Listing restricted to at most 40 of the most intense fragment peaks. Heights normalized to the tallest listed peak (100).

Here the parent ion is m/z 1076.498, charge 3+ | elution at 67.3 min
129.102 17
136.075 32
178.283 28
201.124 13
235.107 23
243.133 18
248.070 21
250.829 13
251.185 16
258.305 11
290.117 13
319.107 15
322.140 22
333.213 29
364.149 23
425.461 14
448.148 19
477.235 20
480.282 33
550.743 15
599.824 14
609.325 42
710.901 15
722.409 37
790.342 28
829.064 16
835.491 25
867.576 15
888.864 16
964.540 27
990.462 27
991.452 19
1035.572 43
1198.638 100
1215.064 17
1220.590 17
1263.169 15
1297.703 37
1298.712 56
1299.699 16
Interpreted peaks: 333.21 y(3); 480.28 y(4); 609.33 y(5); 722.41 y(6); 835.49 y(7); 964.54 y(8); 1035.57 y(9); 1198.64 y(10); 599.82 y(10)++; 1297.70 y(11); 790.34 b(7); 990.46 b(9); 129.10 y(1)-H2O; 201.12 internal VT; 235.11 internal YA; 243.13 internal EL; 248.07 internal SC[Carbamidomethyl]; 319.11 internal SC[Carbamidomethyl]A; 322.14 internal TGY; 364.15 internal YAE; 448.15 internal SC[Carbamidomethyl]AE; 477.24 internal YAEL; 136.08 imm Y; 1298.71 y(11) isotope
Assignment: M[Oxidation]KDGENVTVSC[Carbamidomethyl]AEGDTGYVYAELLEFSVK - good
PTMs: oxidation on M1 and carbamidomethylation on C11
Elemental formula: C139H215N33O51S2
Calculated mass: 3226.4686 Da
Matched intensity: 74%
Bond coverage: 11 of 28
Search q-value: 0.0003
From protein: Phosphoenolpyruvate synthase (ppsA, P23538)
Species: Escherichia coli
Measured neutral mass: 3226.472 Da
Order not fixed by the main ion series: M1-V7, T8-V9, S10-Y18, S27-K29

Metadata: The biological source of the sample is Escherichia coli. Conditions of this sample: material: Fanconi anaemia monoubiquitin ligase complex; extract: SCX fractionation; fraction: SCX 25 to 28. Enzyme: trypsin. Mass spectrometer: Q Exactive.